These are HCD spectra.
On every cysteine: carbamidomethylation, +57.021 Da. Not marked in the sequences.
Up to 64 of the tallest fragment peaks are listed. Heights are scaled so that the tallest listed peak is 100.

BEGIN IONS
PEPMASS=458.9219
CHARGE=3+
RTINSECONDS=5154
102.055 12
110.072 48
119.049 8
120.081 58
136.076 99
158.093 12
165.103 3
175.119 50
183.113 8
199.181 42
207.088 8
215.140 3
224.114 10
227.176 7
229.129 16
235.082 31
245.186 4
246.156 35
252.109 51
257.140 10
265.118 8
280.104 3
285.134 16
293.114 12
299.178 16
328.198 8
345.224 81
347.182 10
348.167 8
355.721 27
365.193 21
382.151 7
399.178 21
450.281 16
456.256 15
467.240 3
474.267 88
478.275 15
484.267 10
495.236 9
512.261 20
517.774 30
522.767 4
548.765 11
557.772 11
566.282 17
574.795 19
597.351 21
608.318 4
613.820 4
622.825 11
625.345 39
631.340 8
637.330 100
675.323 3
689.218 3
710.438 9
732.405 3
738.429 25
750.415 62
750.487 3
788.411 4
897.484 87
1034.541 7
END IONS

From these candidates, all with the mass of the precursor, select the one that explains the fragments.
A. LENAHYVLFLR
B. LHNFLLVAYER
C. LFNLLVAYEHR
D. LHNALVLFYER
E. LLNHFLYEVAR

LLNHFLYEVAR, choice E.

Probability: 0.99
Fragment ions: y1 175.119, y2 246.156, y3 345.224, y4 474.267, y5 637.330, y6 750.415, y7 897.484, y8 1034.541, y8(2+) 517.774, y9(2+) 574.795, y10(2+) 631.340, b2 227.176, b4 478.275, b5 625.345, b6 738.429, y1-NH3 158.093, y2-NH3 229.129, y3-NH3 328.198, y4-H2O 456.256, y6-H2O 732.405, y9-NH3(2+) 566.282, y10-NH3(2+) 622.825, b5-NH3 608.318, a2 199.181, a4 450.281, a5 597.351, a6 710.438, int(NH-CO) 224.114, int(NH) 252.109, int(HF-CO) 257.140, int(YE-CO) 265.118, int(HF) 285.134, int(YE) 293.114, int(LNH) 365.193, int(NHF) 399.178, int(LNHF) 512.261, Imm-E 102.055, Imm-H 110.072, Imm-F 120.081, Imm-Y 136.076